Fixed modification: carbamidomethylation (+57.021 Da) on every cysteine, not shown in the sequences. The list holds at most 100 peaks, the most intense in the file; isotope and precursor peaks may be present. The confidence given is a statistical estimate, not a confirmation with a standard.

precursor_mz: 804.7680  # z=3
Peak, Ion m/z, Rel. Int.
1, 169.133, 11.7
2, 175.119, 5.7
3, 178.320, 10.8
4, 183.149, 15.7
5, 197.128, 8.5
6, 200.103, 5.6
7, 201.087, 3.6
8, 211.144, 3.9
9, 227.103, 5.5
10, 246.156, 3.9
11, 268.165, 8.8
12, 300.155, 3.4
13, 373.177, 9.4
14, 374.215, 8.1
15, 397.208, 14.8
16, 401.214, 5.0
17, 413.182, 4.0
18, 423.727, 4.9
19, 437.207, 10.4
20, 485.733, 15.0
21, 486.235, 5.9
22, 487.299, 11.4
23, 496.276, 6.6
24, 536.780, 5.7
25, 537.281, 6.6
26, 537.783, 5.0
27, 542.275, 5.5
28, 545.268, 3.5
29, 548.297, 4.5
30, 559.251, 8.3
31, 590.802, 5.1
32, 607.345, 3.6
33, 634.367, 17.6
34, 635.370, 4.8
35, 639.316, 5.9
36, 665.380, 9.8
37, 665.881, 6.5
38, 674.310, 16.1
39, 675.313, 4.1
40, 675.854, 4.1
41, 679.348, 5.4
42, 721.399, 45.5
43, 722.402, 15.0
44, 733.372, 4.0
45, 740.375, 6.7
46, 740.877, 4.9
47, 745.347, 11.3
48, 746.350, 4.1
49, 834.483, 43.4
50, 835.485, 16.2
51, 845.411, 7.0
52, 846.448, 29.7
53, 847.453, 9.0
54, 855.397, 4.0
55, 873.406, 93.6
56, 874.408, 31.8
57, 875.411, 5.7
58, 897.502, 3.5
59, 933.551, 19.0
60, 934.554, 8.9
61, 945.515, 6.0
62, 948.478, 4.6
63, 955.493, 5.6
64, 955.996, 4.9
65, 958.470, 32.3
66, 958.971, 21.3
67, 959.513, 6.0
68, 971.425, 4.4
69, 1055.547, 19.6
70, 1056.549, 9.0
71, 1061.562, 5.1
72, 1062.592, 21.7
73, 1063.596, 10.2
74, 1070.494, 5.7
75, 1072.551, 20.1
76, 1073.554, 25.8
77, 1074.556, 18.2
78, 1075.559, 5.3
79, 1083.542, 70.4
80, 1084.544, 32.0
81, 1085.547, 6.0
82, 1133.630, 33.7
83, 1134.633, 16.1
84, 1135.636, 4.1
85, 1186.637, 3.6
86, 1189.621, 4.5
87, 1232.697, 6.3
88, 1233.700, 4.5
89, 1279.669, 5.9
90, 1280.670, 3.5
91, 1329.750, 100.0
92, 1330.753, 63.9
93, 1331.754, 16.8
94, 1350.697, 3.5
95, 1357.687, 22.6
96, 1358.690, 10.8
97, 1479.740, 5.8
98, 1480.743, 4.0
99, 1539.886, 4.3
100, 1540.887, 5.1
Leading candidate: SRTEAEPQALPVAEVLSFLQAR
Estimated confidence: firm
Chemical formula: C106H174N30O34
Bonds covered: 15 of 21
Observed mass: 2411.282 Da
Assigned peaks: internal PV-CO (169.133); y1 (175.119); internal LP-CO (183.149); internal PV (197.128); internal QA (200.103); internal EA (201.087); internal LP (211.144); internal EP (227.103); y2 (246.156); internal PVA (268.165); internal VAE (300.155); y3 (374.215); internal PVAE (397.208); b9++ (485.733); b9++ isotope (486.235); y4 (487.299); internal PVAEV (496.276); b10++ (542.275); b5 (545.268); b11++ (590.802); y5 (634.367); y5 isotope (635.370); y12++ (665.380); y12++ isotope (665.881); b6 (674.310); b6 isotope (675.313); b13++ (675.854); y6 (721.399); y6 isotope (722.402); b14++ (740.375); b14++ isotope (740.877); y7 (834.483); y7 isotope (835.485); b16++ (846.448); y8 (933.551); y8 isotope (934.554); a10 (1055.547); a10 isotope (1056.549); y9 (1062.592); y9 isotope (1063.596); b10 (1083.542); b10 isotope (1084.544); b10 2nd isotope (1085.547); y10 (1133.630); y10 isotope (1134.633); y10 2nd isotope (1135.636); y11 (1232.697); y11 isotope (1233.700); b12 (1279.669); b12 isotope (1280.670); y12 (1329.750); y12 isotope (1330.753); y12 2nd isotope (1331.754); b13 (1350.697); b14 (1479.740); b14 isotope (1480.743)
Further peaks fit a co-eluting peptide: AGLTGFTVSNLQIPGFEQPWEVPYGKPER (4+), giving y3 (401.214); y8 (945.515); b10 (948.478); b11 (1061.562); y9 (1074.556); b12 (1189.621); y11 (1357.687)

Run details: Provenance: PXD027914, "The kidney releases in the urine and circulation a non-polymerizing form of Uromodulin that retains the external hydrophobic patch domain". Conditions of this sample: organism: Homo sapiens; method: Orbitrap Fusion Lumos, trypsin digest, EThcD. Protease: trypsin. The technique used to fragment the peptides was HCD.